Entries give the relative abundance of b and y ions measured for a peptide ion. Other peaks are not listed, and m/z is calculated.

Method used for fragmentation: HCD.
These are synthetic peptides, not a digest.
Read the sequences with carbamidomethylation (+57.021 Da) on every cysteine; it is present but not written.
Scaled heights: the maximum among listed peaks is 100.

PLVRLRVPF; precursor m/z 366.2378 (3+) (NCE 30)
| 211.1441 | 1 | <b2>
| 263.1390 | 11 | <y2>
| 368.2531 | 5 | <b6^2>
| 394.2505 | 1 | <y6^2>
| 417.7873 | 2 | <b7^2>
| 443.7847 | 26 | <y7^2>
| 500.3268 | 100 | <y8^2>
| 579.3977 | 1 | <b5>
| 631.3926 | 3 | <y5>

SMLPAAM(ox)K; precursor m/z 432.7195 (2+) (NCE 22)
| 219.0798 | 51 | <b2>
| 267.1412 | 9 | <y5^2>
| 323.6833 | 16 | <y6^2>
| 332.1638 | 16 | <b3>
| 365.1853 | 2 | <y3>
| 436.2224 | 2 | <y4>
| 533.2752 | 100 | <y5>
| 646.3593 | 36 | <y6>

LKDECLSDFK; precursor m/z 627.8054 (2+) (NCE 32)
| 147.1128 | 28 | <y1>
| 242.1863 | 24 | <b2>
| 294.1812 | 100 | <y2>
| 357.2133 | 12 | <b3>
| 409.2082 | 12 | <y3>
| 486.2558 | 4 | <b4>
| 496.2402 | 21 | <y4>
| 571.2634 | 59 | <y9^2>
| 609.3243 | 10 | <y5>
| 646.2865 | 6 | <b5>
| 759.3705 | 4 | <b6>
| 769.3549 | 16 | <y6>
| 846.4026 | 2 | <b7>
| 898.3975 | 18 | <y7>
| 961.4295 | 21 | <b8>
| 1013.4244 | 94 | <y8>
| 1108.4979 | 3 | <b9>
| 1141.5194 | 6 | <y9>

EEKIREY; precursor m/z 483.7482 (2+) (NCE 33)
| 182.0812 | 11 | <y1>
| 259.0925 | 3 | <b2>
| 328.6899 | 2 | <b5^2>
| 354.7056 | 26 | <y5^2>
| 393.2112 | 44 | <b6^2>
| 419.2269 | 5 | <y6^2>
| 467.2249 | 56 | <y3>
| 580.3090 | 100 | <y4>
| 708.4039 | 47 | <y5>
| 785.4152 | 6 | <b6>
| 837.4465 | 4 | <y6>

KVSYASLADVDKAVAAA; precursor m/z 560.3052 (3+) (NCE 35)
| 161.0921 | 100 | <y2>
| 228.1707 | 12 | <b2>
| 232.1292 | 17 | <y3>
| 315.2027 | 14 | <b3>
| 318.6712 | 5 | <b6^2>
| 468.2453 | 9 | <b9^2>
| 478.2660 | 12 | <b4>
| 530.3297 | 7 | <y6>
| 549.3031 | 33 | <b5>
| 575.2930 | 7 | <b11^2>
| 636.3351 | 73 | <b6>
| 639.3405 | 10 | <b12^2>
| 645.3566 | 34 | <y7>
| 674.8590 | 54 | <b13^2>
| 724.3932 | 20 | <b14^2>
| 744.4250 | 9 | <y8>
| 749.4192 | 69 | <b7>
| 759.9117 | 9 | <b15^2>
| 820.4564 | 29 | <b8>
| 859.4520 | 14 | <y9>
| 930.4891 | 9 | <y10>
| 935.4833 | 51 | <b9>
| 1034.5516 | 29 | <b10>
| 1149.5786 | 21 | <b11>

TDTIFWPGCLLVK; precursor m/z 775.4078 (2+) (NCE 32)
| 147.1128 | 5 | <y1>
| 217.0819 | 20 | <b2>
| 246.1812 | 4 | <y2>
| 318.1296 | 40 | <b3>
| 359.2653 | 4 | <y3>
| 393.7307 | 2 | <y7^2>
| 431.2137 | 8 | <b4>
| 472.3493 | 4 | <y4>
| 578.2820 | 5 | <b5>
| 632.3800 | 3 | <y5>
| 689.4014 | 7 | <y6>
| 764.3614 | 4 | <b6>
| 786.4542 | 100 | <y7>
| 972.5335 | 39 | <y8>
| 1119.6019 | 33 | <y9>
| 1232.6860 | 3 | <y10>
| 1333.7336 | 1 | <y11>

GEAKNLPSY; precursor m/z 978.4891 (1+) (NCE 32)
| 187.0713 | 7 | <b2>
| 258.1085 | 6 | <b3>
| 269.1132 | 2 | <y2>
| 366.1660 | 31 | <y3>
| 386.2034 | 14 | <b4>
| 479.2500 | 11 | <y4>
| 500.2463 | 46 | <b5>
| 613.3304 | 100 | <b6>
| 710.3832 | 5 | <b7>
| 721.3879 | 6 | <y6>
| 792.4250 | 6 | <y7>
| 797.4152 | 3 | <b8>

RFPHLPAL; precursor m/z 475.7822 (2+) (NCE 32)
| 132.1019 | 5 | <y1>
| 203.1390 | 11 | <y2>
| 269.6479 | 38 | <b4^2>
| 300.1918 | 89 | <y3>
| 304.1768 | 7 | <b2>
| 326.1899 | 27 | <b5^2>
| 374.7163 | 15 | <b6^2>
| 401.2296 | 7 | <b3>
| 410.2348 | 15 | <b7^2>
| 413.2758 | 6 | <y4>
| 538.2885 | 83 | <b4>
| 651.3726 | 100 | <b5>
| 819.4624 | 3 | <b7>

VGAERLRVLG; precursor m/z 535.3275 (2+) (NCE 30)
| 157.0972 | 31 | <b2>
| 189.1234 | 30 | <y2>
| 228.1343 | 19 | <b3>
| 357.2427 | 100 | <y6^2>
| 391.7352 | 88 | <b7^2>
| 421.7640 | 10 | <y7^2>
| 441.2694 | 30 | <b8^2>
| 444.2929 | 13 | <y4>
| 485.7932 | 18 | <y9^2>
| 497.8115 | 82 | <b9^2>
| 513.2780 | 13 | <b5>
| 557.3770 | 38 | <y5>

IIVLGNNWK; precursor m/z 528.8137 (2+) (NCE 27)
| 147.1128 | 1 | <y1>
| 227.1754 | 49 | <b2>
| 326.2438 | 17 | <b3>
| 333.1921 | 1 | <y2>
| 415.7296 | 4 | <y7^2>
| 439.3279 | 1 | <b4>
| 447.2350 | 1 | <y3>
| 561.2780 | 2 | <y4>
| 618.2994 | 37 | <y5>
| 731.3835 | 42 | <y6>
| 830.4519 | 100 | <y7>
| 943.5359 | 8 | <y8>

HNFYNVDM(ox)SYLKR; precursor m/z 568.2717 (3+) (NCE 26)
| 175.1190 | 33 | <y1>
| 252.1091 | 70 | <b2>
| 281.6241 | 8 | <b4^2>
| 290.1843 | 11 | <y4^2>
| 303.2139 | 19 | <y2>
| 333.7003 | 14 | <y5^2>
| 338.6455 | 21 | <b5^2>
| 388.1797 | 13 | <b6^2>
| 399.1775 | 35 | <b3>
| 407.2180 | 79 | <y6^2>
| 416.2980 | 33 | <y3>
| 445.6932 | 11 | <b7^2>
| 464.7315 | 45 | <y7^2>
| 514.2657 | 20 | <y8^2>
| 519.2109 | 8 | <b8^2>
| 571.2872 | 14 | <y9^2>
| 579.3613 | 37 | <y4>
| 652.8188 | 21 | <y10^2>
| 666.3933 | 60 | <y5>
| 676.2838 | 100 | <b5>
| 726.3530 | 45 | <y11^2>
| 775.3522 | 30 | <b6>
| 783.3745 | 52 | <y12^2>
| 813.4287 | 24 | <y6>
| 890.3792 | 31 | <b7>
| 928.4557 | 39 | <y7>
| 1027.5240 | 6 | <y8>
| 1037.4146 | 2 | <b8>
| 1124.4465 | 4 | <b9>
| 1141.5670 | 5 | <y9>
| 1287.5099 | 1 | <b10>
| 1304.6304 | 2 | <y10>

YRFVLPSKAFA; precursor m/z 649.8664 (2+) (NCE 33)
| 237.1234 | 25 | <y2>
| 308.1605 | 3 | <y3>
| 320.1717 | 6 | <b2>
| 340.2000 | 3 | <b5^2>
| 388.7263 | 7 | <b6^2>
| 436.2554 | 6 | <y4>
| 467.2401 | 3 | <b3>
| 496.2898 | 5 | <b8^2>
| 531.8083 | 97 | <b9^2>
| 566.3085 | 18 | <b4>
| 605.3426 | 24 | <b10^2>
| 620.3402 | 10 | <y6>
| 679.3926 | 100 | <b5>
| 733.4243 | 2 | <y7>
| 776.4454 | 2 | <b6>
| 863.4774 | 42 | <b7>
| 979.5612 | 1 | <y9>
| 991.5724 | 25 | <b8>
| 1062.6095 | 11 | <b9>

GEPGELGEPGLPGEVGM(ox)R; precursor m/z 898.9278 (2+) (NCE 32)
| 175.1190 | 8 | <y1>
| 187.0713 | 12 | <b2>
| 284.1241 | 77 | <b3>
| 341.1456 | 5 | <b4>
| 379.1758 | 5 | <y3>
| 470.1881 | 12 | <b5>
| 478.2442 | 7 | <y4>
| 514.7633 | 3 | <y10^2>
| 579.2846 | 2 | <y11^2>
| 583.2722 | 49 | <b6>
| 640.2937 | 6 | <b7>
| 664.3083 | 1 | <y6>
| 761.3610 | 53 | <y7>
| 769.3363 | 16 | <b8>
| 805.8958 | 23 | <y16^2>
| 874.4451 | 3 | <y8>
| 931.4666 | 5 | <y9>
| 1028.5193 | 100 | <y10>
| 1036.4945 | 6 | <b11>
| 1133.5474 | 2 | <b12>
| 1157.5619 | 6 | <y11>
| 1214.5834 | 28 | <y12>
| 1327.6675 | 10 | <y13>

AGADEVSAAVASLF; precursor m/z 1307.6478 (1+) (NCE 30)
| 129.0659 | 1 | <b2>
| 200.1030 | 4 | <b3>
| 279.1703 | 3 | <y2>
| 315.1299 | 26 | <b4>
| 444.1725 | 31 | <b5>
| 536.3079 | 2 | <y5>
| 543.2409 | 41 | <b6>
| 630.2729 | 21 | <b7>
| 701.3101 | 65 | <b8>
| 772.3472 | 100 | <b9>
| 871.4156 | 49 | <b10>
| 942.4527 | 15 | <b11>
| 1029.4847 | 3 | <b12>